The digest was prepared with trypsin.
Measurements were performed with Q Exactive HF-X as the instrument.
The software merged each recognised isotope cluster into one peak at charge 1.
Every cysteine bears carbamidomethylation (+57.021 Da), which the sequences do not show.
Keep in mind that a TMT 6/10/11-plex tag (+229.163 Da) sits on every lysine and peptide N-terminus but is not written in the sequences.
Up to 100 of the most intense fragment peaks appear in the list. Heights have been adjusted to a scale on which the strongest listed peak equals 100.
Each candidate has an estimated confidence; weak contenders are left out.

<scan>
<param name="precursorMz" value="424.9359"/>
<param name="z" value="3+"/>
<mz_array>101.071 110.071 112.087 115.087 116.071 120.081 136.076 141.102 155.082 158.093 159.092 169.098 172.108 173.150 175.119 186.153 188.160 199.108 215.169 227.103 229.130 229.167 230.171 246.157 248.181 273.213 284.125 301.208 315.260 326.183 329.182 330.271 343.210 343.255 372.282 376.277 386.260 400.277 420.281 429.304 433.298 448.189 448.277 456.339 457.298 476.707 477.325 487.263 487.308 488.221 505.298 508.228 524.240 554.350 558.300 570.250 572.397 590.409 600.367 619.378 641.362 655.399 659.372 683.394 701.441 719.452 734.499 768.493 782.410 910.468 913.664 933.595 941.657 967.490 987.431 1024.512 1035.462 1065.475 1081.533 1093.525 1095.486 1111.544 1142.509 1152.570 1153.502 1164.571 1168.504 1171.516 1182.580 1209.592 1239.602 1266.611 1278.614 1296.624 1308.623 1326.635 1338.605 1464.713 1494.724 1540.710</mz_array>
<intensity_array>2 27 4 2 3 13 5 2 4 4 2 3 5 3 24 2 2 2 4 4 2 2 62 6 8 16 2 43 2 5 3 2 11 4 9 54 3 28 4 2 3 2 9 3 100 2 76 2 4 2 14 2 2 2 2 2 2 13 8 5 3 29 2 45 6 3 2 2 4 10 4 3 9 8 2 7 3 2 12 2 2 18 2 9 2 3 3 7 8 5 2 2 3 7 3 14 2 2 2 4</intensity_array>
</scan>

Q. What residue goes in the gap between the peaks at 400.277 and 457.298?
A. Gap of 57.021 observed, consistent with residue mass 57.021 for glycine (G).

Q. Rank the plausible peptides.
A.
- AVGPEITK	0.99

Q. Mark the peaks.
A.
376.277 → y1
477.325 → y2
590.409 → y3
719.452 → y4
301.208 → b1
400.277 → b2
457.298 → b3
554.350 → b4
683.394 → b5
572.397 → y3-18
701.441 → y4-18
273.213 → a1
372.282 → a2
429.304 → a3
655.399 → a5
155.082 → internal-GP
199.108 → internal-PE-28
227.103 → internal-PE
284.125 → internal-GPE
230.171 → tag ion

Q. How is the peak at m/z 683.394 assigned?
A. The peak at m/z 683.394 comes from b5, that is, the first 5 residues (AVGPE), charge 1+.

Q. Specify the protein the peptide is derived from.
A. Serine/threonine-protein phosphatase 2A 65 kDa regulatory subunit A alpha isoform (PPP2R1A, P30153), residues 273 to 280.

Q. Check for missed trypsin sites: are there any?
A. Zero missed sites.

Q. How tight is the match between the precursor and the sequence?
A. The deviation from the calculated m/z of 424.9358 is +0.3 ppm.